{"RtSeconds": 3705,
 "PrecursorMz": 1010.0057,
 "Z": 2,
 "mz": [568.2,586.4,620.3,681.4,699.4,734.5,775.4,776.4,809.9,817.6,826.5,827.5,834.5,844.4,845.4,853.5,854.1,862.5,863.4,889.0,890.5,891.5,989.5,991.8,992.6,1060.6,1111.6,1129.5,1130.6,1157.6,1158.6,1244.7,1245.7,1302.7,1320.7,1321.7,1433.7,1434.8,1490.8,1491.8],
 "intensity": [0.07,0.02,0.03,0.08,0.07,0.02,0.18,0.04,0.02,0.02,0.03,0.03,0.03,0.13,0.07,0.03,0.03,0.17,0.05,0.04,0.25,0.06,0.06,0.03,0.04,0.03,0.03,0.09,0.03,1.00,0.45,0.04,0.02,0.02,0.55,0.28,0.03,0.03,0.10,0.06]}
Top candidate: EIASQGIYPAVDPLDSTSR
Match confidence: very strong, 99%
Molecular formula: C87H139N23O32
Calculated mass: 2017.9956 Da
Intensity explained: 93%
Cleavages seen: 11 of 18
Taxon: Butyrivibrio fibrisolvens
Order not shown by the fragments: E1-I2, P13-R19
Annotated peaks: 775.4 (y7) | 890.5 (y8) | 989.5 (y9) | 1060.6 (y10) | 1157.6 (y11) | 1320.7 (y12) | 1433.7 (y13) | 1490.8 (y14) | 809.9 (y15 2+) | 853.5 (y16 2+) | 889.0 (y17 2+) | 586.4 (b6) | 699.4 (b7) | 862.5 (b8) | 1129.5 (b11) | 1244.7 (b12) | 1302.7 (y12-H2O) | 568.2 (b6-H2O) | 681.4 (b7-H2O) | 844.4 (b8-H2O) | 1111.6 (b11-H2O) | 834.5 (a8) | 776.4 (y7 isotope) | 863.4 (b8 isotope) | 891.5 (y8 isotope) | 1130.6 (b11 isotope) | 1158.6 (y11 isotope) | 1245.7 (b12 isotope) | 1321.7 (y12 isotope) | 1434.8 (y13 isotope) | 1491.8 (y14 isotope)

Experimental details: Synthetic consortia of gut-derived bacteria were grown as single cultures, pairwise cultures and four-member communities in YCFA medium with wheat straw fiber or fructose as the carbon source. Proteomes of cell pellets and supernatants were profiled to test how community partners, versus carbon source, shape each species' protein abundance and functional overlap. The sample: medium: YCFA medium. The proteins were cleaved with trypsin. Precursors were fragmented using CID. MS2 resolution: low (0.5 m/z tolerance).